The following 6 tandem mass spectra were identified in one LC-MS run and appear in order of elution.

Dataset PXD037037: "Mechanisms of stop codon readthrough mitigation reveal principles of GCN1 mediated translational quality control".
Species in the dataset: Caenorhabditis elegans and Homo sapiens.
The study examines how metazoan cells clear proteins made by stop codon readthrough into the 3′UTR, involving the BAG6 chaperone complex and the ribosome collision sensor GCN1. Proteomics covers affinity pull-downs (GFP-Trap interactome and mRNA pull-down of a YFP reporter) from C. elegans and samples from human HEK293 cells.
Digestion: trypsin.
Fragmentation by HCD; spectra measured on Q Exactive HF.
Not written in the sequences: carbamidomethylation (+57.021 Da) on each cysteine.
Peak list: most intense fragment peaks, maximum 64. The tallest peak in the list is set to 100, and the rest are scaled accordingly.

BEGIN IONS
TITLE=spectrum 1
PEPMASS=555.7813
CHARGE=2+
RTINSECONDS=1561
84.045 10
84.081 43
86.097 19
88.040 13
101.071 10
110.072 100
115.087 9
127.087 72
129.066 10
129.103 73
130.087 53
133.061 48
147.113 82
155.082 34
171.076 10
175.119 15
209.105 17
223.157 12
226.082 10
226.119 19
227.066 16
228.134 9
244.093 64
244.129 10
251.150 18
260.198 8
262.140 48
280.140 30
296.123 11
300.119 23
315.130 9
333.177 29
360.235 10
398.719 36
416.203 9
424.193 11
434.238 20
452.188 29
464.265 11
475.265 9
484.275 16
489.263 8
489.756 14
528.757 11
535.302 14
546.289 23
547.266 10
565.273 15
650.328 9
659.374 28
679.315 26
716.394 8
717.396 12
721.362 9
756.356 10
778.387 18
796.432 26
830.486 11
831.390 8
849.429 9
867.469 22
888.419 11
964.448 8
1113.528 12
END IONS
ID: DQAHLNVADK
Reliability: very high
Neutral mass: 1109.548 Da
Explained peaks:
Imm-Q-NH3 84.045
Imm-K-NH3 84.081
Imm-L/I 86.097
a1+ 88.040
Imm-Q 101.071
Imm-H 110.072
y1-H2O+ 129.103
y1-NH3+ 130.087
y1+ 147.113
int. AH 209.105
int. HL-CO 223.157
b2-H2O+ 226.082
b2-NH3+ 227.066
int. LN 228.134
b2+ 244.093
y2-H2O+ 244.129
int. HL 251.150
y2+ 262.140
b3+ 315.130
y3+ 333.177
y7++ 398.719
a4+ 424.193
y8++ 434.238
b4+ 452.188
int. HLNV 464.265
y9-H2O++ 489.263
y9-NH3++ 489.756
y5+ 546.289
precursor-NH3++ 547.266
b5+ 565.273
y6+ 659.374
b6+ 679.315
b7+ 778.387
y7+ 796.432
b8+ 849.429
y8+ 867.469
b9+ 964.448

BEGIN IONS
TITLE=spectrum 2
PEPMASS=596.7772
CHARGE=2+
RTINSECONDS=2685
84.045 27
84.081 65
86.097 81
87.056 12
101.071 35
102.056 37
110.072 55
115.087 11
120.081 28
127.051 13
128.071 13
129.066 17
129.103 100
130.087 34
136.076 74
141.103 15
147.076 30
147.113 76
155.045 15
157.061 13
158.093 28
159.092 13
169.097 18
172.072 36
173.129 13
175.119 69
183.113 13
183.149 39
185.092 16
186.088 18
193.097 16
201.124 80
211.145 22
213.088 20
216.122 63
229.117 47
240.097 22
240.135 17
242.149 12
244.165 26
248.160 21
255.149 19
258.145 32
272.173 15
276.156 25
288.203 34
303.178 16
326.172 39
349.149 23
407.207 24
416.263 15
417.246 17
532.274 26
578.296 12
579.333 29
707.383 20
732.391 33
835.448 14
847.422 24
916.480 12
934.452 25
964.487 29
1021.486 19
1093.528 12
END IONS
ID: GNSSDSIDEIR
Reliability: very high
Neutral mass: 1191.540 Da
Explained peaks:
Imm-E-H2O 84.045
Imm-L/I 86.097
Imm-N 87.056
Imm-E 102.056
b2-NH3+ 155.045
y1-NH3+ 158.093
b2+ 172.072
y1+ 175.119
y2+ 288.203
y3+ 417.246
y4+ 532.274
y6+ 732.391
y7+ 847.422
y8+ 934.452
y9+ 1021.486

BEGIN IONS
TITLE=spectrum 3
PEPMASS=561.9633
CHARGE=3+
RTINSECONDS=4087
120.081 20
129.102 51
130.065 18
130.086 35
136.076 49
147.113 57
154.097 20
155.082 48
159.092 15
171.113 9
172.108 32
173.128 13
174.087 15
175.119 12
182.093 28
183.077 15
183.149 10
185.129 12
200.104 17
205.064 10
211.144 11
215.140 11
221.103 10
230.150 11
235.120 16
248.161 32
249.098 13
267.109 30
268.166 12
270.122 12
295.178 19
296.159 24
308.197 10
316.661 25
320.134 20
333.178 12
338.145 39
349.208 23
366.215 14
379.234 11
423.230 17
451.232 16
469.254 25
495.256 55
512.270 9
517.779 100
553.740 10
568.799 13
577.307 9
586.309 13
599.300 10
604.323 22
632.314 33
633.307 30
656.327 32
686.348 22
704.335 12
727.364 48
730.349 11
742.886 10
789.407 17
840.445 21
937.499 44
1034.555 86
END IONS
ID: QALAEHPPLAGSYTTK
Reliability: very high
Neutral mass: 1682.868 Da
Explained peaks:
y1-H2O+ 129.102
y1-NH3+ 130.086
Imm-Y 136.076
y1+ 147.113
a2+ 172.108
b2-H2O+ 182.093
b2-NH3+ 183.077
int. PL-CO 183.149
int. AL 185.129
b2+ 200.104
int. PL 211.144
y2-H2O+ 230.150
int. HP 235.120
y2+ 248.161
int. EH-H2O 249.098
int. EH 267.109
b3-H2O+ 295.178
b3-NH3+ 296.159
int. PPL 308.197
b6-H2O++ 316.661
int. AEH-H2O 320.134
int. AEH 338.145
y3+ 349.208
b4-H2O+ 366.215
int. PPLA 379.234
int. LAEH 451.232
y9++ 469.254
b5-H2O+ 495.256
y4+ 512.270
y10++ 517.779
y11-H2O++ 577.307
y11++ 586.309
y5+ 599.300
b6-H2O+ 632.314
y6+ 656.327
y13++ 686.348
y7+ 727.364
b7-NH3+ 730.349
y14++ 742.886
y8+ 840.445
y9+ 937.499
y10+ 1034.555

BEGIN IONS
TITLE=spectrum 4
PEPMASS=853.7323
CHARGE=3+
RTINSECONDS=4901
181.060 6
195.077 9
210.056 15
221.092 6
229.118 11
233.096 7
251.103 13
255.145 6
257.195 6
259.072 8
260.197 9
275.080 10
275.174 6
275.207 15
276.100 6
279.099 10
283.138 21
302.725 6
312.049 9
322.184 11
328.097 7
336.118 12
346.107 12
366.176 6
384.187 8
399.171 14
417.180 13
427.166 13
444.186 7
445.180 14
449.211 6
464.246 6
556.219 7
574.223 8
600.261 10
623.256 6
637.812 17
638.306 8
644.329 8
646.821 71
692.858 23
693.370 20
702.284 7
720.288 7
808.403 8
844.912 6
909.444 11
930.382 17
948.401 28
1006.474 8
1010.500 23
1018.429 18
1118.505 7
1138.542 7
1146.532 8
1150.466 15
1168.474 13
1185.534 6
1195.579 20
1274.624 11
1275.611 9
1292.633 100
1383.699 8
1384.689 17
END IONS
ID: QM(+15.99)SVEELDYGVPGQTTDTTTDKK
Reliability: very high
Neutral mass: 2558.175 Da
Explained peaks:
int. YG 221.092
int. VE 229.118
int. DY-CO 251.103
y2-H2O+ 257.195
b2-NH3+ 259.072
y2+ 275.207
b2+ 276.100
int. DY 279.099
int. PGQ 283.138
int. DYG 336.118
b3-NH3+ 346.107
int. PGQT 384.187
b4-H2O+ 444.186
b4-NH3+ 445.180
b5-NH3+ 574.223
int. PGQTTD 600.261
y12-H2O++ 637.812
y12-NH3++ 638.306
y12++ 646.821
y6+ 693.370
b6-H2O+ 702.284
b6+ 720.288
y7+ 808.403
y8+ 909.444
b8-H2O+ 930.382
b8+ 948.401
y9+ 1010.500
y10+ 1138.542
b10-H2O+ 1150.466
b10+ 1168.474
y11+ 1195.579
y12-H2O+ 1274.624
y12-NH3+ 1275.611
y12+ 1292.633

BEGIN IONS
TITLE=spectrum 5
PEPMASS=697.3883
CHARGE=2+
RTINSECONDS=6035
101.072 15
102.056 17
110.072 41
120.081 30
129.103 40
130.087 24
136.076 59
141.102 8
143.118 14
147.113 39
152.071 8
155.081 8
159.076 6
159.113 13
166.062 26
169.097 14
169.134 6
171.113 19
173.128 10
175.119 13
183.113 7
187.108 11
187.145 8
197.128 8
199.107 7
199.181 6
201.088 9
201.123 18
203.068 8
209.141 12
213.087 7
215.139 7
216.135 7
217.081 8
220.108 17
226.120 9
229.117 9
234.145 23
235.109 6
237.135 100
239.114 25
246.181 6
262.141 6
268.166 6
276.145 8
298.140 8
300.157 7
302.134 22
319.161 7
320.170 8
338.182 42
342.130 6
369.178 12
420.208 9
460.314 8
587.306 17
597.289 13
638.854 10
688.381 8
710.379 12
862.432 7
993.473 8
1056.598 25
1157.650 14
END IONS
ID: VHTPAEAIDLISK
Reliability: high
Neutral mass: 1392.762 Da
Explained peaks:
Imm-E 102.056
Imm-H 110.072
y1-H2O+ 129.103
y1-NH3+ 130.087
y1+ 147.113
a2+ 209.141
y2-H2O+ 216.135
y2+ 234.145
b2+ 237.135
int. PAE 298.140
int. AID 300.157
b3-H2O+ 320.170
b3+ 338.182
int. PAEA 369.178
y4+ 460.314
int. PAEAID 597.289
y12-H2O++ 638.854
precursor-H2O++ 688.381
y10+ 1056.598
y11+ 1157.650
Probable second peptide in the scan: SDVVMFQPDEVK/2 at m/z 697.34, with b2+ 203.068, y2+ 246.181, b3+ 302.134, y5+ 587.306, y7+ 862.432, y8+ 993.473

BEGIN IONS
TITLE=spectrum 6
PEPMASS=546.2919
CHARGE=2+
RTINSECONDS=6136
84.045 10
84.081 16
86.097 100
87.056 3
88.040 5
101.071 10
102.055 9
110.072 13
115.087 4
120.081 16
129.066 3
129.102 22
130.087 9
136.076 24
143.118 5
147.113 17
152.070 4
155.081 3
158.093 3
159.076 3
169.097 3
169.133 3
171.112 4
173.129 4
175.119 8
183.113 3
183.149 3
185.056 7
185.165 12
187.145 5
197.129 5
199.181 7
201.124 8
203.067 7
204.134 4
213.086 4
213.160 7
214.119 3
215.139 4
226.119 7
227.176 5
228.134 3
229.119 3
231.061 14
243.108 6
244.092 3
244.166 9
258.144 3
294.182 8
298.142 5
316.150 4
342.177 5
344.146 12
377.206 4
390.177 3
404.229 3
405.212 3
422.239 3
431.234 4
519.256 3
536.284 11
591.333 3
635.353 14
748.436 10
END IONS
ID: DDLLVNQFK
Reliability: very high
Neutral mass: 1090.569 Da
Explained peaks:
Imm-Q-NH3 84.045
Imm-K-NH3 84.081
Imm-L/I 86.097
Imm-N 87.056
a1+ 88.040
Imm-Q 101.071
Imm-F 120.081
y1-H2O+ 129.102
y1-NH3+ 130.087
y1+ 147.113
int. LV-CO 185.165
int. LL-CO 199.181
int. DL-CO 201.124
a2+ 203.067
int. LV 213.160
int. VN 214.119
int. LL 227.176
int. DL 229.119
b2+ 231.061
int. NQ 243.108
y2+ 294.182
a3+ 316.150
int. VNQ 342.177
b3+ 344.146
int. NQF 390.177
y3-H2O+ 404.229
y3-NH3+ 405.212
y3+ 422.239
y4-NH3+ 519.256
y4+ 536.284
y5+ 635.353
y6+ 748.436